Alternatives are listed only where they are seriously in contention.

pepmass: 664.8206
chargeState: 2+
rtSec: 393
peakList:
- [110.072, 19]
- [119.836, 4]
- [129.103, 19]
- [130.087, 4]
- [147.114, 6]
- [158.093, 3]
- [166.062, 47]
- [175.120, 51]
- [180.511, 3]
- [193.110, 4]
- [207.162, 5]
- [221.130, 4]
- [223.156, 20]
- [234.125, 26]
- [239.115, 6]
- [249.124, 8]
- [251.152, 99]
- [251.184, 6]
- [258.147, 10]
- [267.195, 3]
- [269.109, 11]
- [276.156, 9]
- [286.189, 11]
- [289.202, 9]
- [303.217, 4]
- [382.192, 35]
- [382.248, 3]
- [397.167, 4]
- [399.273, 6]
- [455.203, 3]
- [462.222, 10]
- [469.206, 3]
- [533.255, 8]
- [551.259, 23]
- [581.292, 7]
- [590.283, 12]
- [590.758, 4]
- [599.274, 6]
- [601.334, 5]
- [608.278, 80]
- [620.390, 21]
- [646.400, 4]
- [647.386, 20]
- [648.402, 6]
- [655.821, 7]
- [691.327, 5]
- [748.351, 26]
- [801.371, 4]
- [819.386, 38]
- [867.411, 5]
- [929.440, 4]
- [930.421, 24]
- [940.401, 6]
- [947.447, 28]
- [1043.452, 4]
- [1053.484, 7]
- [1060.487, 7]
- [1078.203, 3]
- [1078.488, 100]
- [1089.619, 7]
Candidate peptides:
* IHMQAGTGAGEEK: 99%
PTMs: none; Formula: C54H89N17O20S; Theoretical neutral mass: 1327.6190 Da; Intensity explained: 66%; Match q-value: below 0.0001; Protein match: Cytochrome C biogenesis protein transmembrane region (DEACI_0224, A0A8S0WHU2); Taxon: Acididesulfobacillus acetoxydans; Observed mass: 1327.627 Da; Residues the ladder does not order: G10-E11
Annotated peaks:
110.072  imm(H)
129.103  y1-H2O
130.087  y1-NH3
147.114  y1
223.156  a2
251.152  b2
258.147  y2-H2O
269.109  internal HM
276.156  y2
382.192  b3
397.167  internal HMQ
462.222  y4
533.255  y5
581.292  b5
590.283  y6
599.274  y12-H2O(2+)
608.278  y12(2+)
691.327  y7
748.351  y8
801.371  y9-H2O
819.386  y9
867.411  b9
929.440  y10-H2O
930.421  y10-NH3
947.447  y10
1053.484  b11
1060.487  y11-H2O
1078.488  y11

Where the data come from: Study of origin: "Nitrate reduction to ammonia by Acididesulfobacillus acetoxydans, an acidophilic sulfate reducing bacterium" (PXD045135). Source species: Acididesulfobacillus acetoxydans. Sample details: strain: DSM 29876; material: cells; medium: anoxic basal medium with glycerol and yeast extract; time: mid-exponential phase; treatment: nitrate as electron acceptor (20 mM nitrate). Proteins were subjected to digestion with trypsin. The instrument in this experiment was Orbitrap Exploris 480; ions were fragmented by HCD.